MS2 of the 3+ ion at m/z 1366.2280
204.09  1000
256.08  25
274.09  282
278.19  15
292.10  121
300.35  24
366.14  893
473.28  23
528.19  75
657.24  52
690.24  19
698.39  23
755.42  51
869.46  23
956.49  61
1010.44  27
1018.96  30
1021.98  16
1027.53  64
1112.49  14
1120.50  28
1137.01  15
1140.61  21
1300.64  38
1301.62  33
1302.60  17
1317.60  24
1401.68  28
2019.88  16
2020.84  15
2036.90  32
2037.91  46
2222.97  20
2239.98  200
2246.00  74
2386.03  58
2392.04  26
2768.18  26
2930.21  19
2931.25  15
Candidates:
1. DDAGN[+2059.7349]YTC[+57.0215]IASNGPQGQIR [very likely]
Modified residues: an N-glycan of composition HexNAc4Hex5Fuc1NeuAc1 on N5 and carbamidomethylation on C8; Chemical formula: C161H258N32O89S; Calculated mass: 4095.6367 Da; Mass error: +6.2 ppm; Matched intensity: 88%; Protein's organism: Homo sapiens; Observed mass: 4095.662 Da; Order not fixed by the main ion series: D1-Y6, P14-Q15, G16-R19
Interpreted peaks: 204.09 [HexNAc oxonium]; 274.09 [NeuAc-H2O oxonium]; 292.10 [NeuAc oxonium]; 366.14 [HexHexNAc oxonium]; 473.28 [y4+]; 528.19 [Hex2HexNAc oxonium]; 657.24 [HexHexNAcNeuAc oxonium]; 698.39 [y6+]; 755.42 [y7+]; 869.46 [y8+]; 956.49 [y9+]; 1018.96 [Y0++]; 1027.53 [y10+]; 1120.50 [Y1++]; 1140.61 [y11+]; 1300.64 [y12+]; 1401.68 [y13+]; 2036.90 [Y0+]; 2037.91 [Y0+ iso1]; 2239.98 [Y1+]; 2386.03 [Y1+Fuc+]

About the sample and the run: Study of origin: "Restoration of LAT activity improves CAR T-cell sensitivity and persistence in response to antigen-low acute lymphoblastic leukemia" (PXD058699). The sample under study is from Homo sapiens. Sample conditions: strain: Jurkat (CD22BBz CAR clone) co-incubated with NALM6; material: cells; time: 15 min co-incubation; extract: phosphopeptides (TiO2 and Fe-NTA enrichment); fraction: high pH fraction 11. Protease used: trypsin. Setup: Q Exactive HF-X, HCD.